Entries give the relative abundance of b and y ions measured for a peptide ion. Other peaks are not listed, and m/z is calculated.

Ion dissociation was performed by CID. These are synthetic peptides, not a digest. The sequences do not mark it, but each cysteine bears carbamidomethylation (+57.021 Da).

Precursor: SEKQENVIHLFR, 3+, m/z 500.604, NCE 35
175.119,500 [y1]
217.082,600 [b2]
286.669,2600 [y4++]
322.187,1300 [y2]
343.211,1899 [y5++]
345.177,300 [b3]
358.664,500 [b6++]
392.745,300 [y6++]
408.198,1200 [b7++]
435.271,3501 [y3]
449.767,1300 [y7++]
464.740,400 [b8++]
473.235,900 [b4]
514.288,800 [y8++]
533.270,1801 [b9++]
572.330,10000 [y4]
578.317,2800 [y9++]
589.812,400 [b10++]
602.278,500 [b5]
642.365,6099 [y10++]
663.346,300 [b11++]
685.414,3000 [y5]
716.321,1000 [b6]
784.483,200 [y6]
815.389,2700 [b7]
898.526,200 [y7]
928.473,700 [b8]
1027.568,100 [y8]

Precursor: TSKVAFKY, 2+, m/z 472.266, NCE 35
182.081,4700 [y1]
189.087,1700 [b2]
208.629,100 [b4++]
310.176,3601 [y2]
317.182,1700 [b3]
378.226,8799 [y6++]
381.729,5801 [b7++]
416.250,4700 [b4]
421.742,3101 [y7++]
457.245,3000 [y3]
487.287,2700 [b5]
528.282,6802 [y4]
627.350,7998 [y5]
634.356,10000 [b6]
755.445,3601 [y6]
762.451,6802 [b7]
842.477,400 [y7]

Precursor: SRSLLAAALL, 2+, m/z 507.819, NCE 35
245.186,900 [y2]
316.223,400 [y3]
387.260,300 [y4]
442.272,10000 [b9++]
458.297,200 [y5]
464.303,100 [y9++]
557.341,300 [b5]
628.378,400 [b6]
699.415,900 [b7]
770.452,3101 [b8]
771.497,1100 [y8]
883.536,800 [b9]

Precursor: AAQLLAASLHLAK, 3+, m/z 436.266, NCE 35
143.081,600 [b2]
271.140,500 [b3]
334.708,400 [y6++]
370.227,500 [y7++]
384.224,500 [b4]
405.745,1300 [y8++]
462.287,2100 [y9++]
468.293,100 [y4]
497.308,300 [b5]
518.829,4700 [y10++]
568.345,200 [b6]
582.859,10000 [y11++]
618.377,600 [y12++]
668.409,100 [y6]
739.446,100 [y7]
810.483,200 [y8]

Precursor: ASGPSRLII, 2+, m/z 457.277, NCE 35
132.102,400 [y1]
159.076,200 [b2]
245.186,1700 [y2]
313.151,200 [b4]
335.188,600 [b7++]
349.732,600 [y6++]
378.242,4500 [y7++]
391.730,10000 [b8++]
400.183,400 [b5]
421.758,800 [y8++]
514.371,100 [y4]
556.284,400 [b6]
669.368,2400 [b7]
698.456,300 [y6]
755.477,700 [y7]
782.452,4099 [b8]

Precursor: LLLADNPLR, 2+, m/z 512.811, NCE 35
175.119,200 [y1]
227.175,3601 [b2]
340.259,1300 [b3]
385.256,1000 [y3]
399.727,2800 [y7++]
411.297,900 [b4]
456.269,700 [y8++]
499.299,1200 [y4]
526.324,500 [b5]
614.326,2800 [y5]
640.366,500 [b6]
685.363,4600 [y6]
798.447,10000 [y7]
850.503,200 [b8]
911.531,200 [y8]

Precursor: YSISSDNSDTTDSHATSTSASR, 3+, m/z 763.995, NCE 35
251.103,200 [b2]
364.187,100 [b3]
390.696,100 [y8++]
451.219,200 [b4]
459.225,100 [y9++]
502.741,500 [y10++]
521.268,300 [y5]
560.255,200 [y11++]
608.300,400 [y6]
610.779,300 [y12++]
653.278,300 [b6]
661.303,600 [y13++]
709.348,600 [y7]
718.816,800 [y14++]
755.800,1200 [b14++]
780.385,400 [y8]
791.319,200 [b15++]
819.354,1700 [y16++]
854.353,100 [b8]
876.867,2200 [y17++]
917.444,200 [y9]
920.383,4399 [y18++]
963.899,10000 [y19++]
969.380,200 [b9]
1004.476,200 [y10]
1014.917,300 [b20++]
1020.441,2900 [y20++]
1063.957,1100 [y21++]
1286.502,100 [b12]

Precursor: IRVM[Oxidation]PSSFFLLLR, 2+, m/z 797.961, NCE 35
661.440,5000 [y5]
663.368,10000 [y11++]
741.419,5000 [y12++]
1079.625,10000 [y9]